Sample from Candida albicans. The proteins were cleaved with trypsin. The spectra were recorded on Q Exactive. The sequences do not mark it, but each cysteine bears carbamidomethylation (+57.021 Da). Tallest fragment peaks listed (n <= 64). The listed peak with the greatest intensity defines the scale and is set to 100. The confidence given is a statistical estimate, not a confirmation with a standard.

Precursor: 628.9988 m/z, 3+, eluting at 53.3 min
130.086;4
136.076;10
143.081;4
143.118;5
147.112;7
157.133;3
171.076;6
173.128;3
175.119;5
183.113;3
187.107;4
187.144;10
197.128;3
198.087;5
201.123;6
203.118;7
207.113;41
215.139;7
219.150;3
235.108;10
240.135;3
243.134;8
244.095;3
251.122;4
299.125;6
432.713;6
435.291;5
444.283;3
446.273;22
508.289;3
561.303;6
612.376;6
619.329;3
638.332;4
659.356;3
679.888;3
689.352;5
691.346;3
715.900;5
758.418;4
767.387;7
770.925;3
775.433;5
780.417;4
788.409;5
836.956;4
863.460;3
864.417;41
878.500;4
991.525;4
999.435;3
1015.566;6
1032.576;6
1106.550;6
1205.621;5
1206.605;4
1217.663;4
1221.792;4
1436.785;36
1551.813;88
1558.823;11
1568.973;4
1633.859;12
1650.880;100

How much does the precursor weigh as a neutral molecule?
First m/z − 1.00728, then × 3: 1883.975 Da.

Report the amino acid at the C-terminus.
Arginine (R).

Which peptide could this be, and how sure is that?
SFVDTFRKETIDTGIR
Match confidence: near certain

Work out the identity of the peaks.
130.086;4 [none]
136.076;10 [none]
143.081;4 [none]
143.118;5 [none]
147.112;7 [none]
157.133;3 [none]
171.076;6 [none]
173.128;3 [none]
175.119;5 [y1]
183.113;3 [none]
187.107;4 [none]
187.144;10 [internal TI-28]
197.128;3 [internal TI-18]
198.087;5 [none]
201.123;6 [none]
203.118;7 [none]
207.113;41 [a2]
215.139;7 [internal TI]
219.150;3 [none]
235.108;10 [b2]
240.135;3 [none]
243.134;8 [none]
244.095;3 [none]
251.122;4 [none]
299.125;6 [none]
432.713;6 [none]
435.291;5 [none]
444.283;3 [none]
446.273;22 [y4]
508.289;3 [none]
561.303;6 [y5]
612.376;6 [none]
619.329;3 [none]
638.332;4 [none]
659.356;3 [none]
679.888;3 [none]
689.352;5 [none]
691.346;3 [none]
715.900;5 [none]
758.418;4 [none]
767.387;7 [none]
770.925;3 [none]
775.433;5 [y7]
780.417;4 [none]
788.409;5 [none]
836.956;4 [none]
863.460;3 [none]
864.417;41 [none]
878.500;4 [none]
991.525;4 [none]
999.435;3 [none]
1015.566;6 [none]
1032.576;6 [y9]
1106.550;6 [none]
1205.621;5 [none]
1206.605;4 [none]
1217.663;4 [none]
1221.792;4 [none]
1436.785;36 [y12]
1551.813;88 [y13]
1558.823;11 [none]
1568.973;4 [none]
1633.859;12 [y14-17]
1650.880;100 [y14]